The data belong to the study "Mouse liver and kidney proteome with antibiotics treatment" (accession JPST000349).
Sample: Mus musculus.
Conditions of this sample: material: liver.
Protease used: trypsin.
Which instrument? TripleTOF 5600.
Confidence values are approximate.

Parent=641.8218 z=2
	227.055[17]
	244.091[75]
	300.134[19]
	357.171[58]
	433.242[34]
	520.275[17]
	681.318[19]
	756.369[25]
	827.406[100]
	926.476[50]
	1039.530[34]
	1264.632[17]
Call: DQLVAGEHSQAK
Match probability: 90%
PTMs: none
Molecular formula: C53H87N17O20
Precursor error: -1.8 ppm
Backbone bonds with an ion: 5 of 11
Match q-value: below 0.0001
Protein match: Spectrin alpha chain, erythrocytic 1 (Spta1, P08032)
Residues: 1989-2000
Observed mass: 1281.629 Da
Order not fixed by the main ion series: D1-Q2, G6-H8, S9-K12
Interpreted peaks:
	227.055[17] ?
	244.091[75] b2
	300.134[19] ?
	357.171[58] b3
	433.242[34] y4
	520.275[17] y10 2+
	681.318[19] y6-H2O
	756.369[25] y7
	827.406[100] y8
	926.476[50] y9
	1039.530[34] ?
	1264.632[17] ?